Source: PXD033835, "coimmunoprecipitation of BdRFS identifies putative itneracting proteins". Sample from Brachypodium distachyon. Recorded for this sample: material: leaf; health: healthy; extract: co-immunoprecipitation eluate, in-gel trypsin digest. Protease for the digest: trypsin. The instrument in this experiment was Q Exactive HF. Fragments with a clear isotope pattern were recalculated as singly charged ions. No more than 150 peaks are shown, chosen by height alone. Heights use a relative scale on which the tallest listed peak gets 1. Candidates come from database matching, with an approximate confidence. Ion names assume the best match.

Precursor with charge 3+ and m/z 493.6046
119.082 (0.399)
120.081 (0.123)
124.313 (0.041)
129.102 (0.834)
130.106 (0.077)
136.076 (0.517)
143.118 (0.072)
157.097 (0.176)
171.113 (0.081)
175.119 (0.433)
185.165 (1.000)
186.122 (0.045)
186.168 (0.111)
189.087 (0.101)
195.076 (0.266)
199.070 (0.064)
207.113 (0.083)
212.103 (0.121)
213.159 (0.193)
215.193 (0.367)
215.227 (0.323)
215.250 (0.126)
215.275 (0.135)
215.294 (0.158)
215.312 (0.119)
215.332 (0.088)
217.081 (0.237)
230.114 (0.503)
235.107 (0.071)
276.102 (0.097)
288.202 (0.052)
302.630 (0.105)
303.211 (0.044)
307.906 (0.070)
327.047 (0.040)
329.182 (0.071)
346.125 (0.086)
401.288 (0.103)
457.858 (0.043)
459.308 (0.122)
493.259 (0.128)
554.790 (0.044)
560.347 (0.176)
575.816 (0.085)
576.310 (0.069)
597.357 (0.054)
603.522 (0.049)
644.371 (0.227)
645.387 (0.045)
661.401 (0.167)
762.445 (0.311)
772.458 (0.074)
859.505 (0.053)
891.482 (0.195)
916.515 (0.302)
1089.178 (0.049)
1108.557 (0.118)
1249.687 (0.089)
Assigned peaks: y(1) +R 175.119; y(2) +I 288.202; y(3) +I 401.288; y(5) +NE 644.371; y(6) +K 772.458; y(7) +S 859.505; y(8) +G 916.515; y(10)++ +AY 575.816; y(11) +V 1249.687; b(2) +TQ 230.114; b(3) +V 329.182; b(2)-H2O 212.103; imm(Y) 136.076
Peptide: TQVAYGSKNEIIR (very strong)
Modified residues: none | Backbone bonds with an ion: 9 of 12 | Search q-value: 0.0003 | From protein: Sedoheptulose-1,7-bisphosphatase, chloroplastic (LOC100828873, I1HTG2) | Location: 358-370 | Protein's organism: Brachypodium distachyon | Order not fixed by the main ion series: T1-Q2, A4-Y5, N9-E10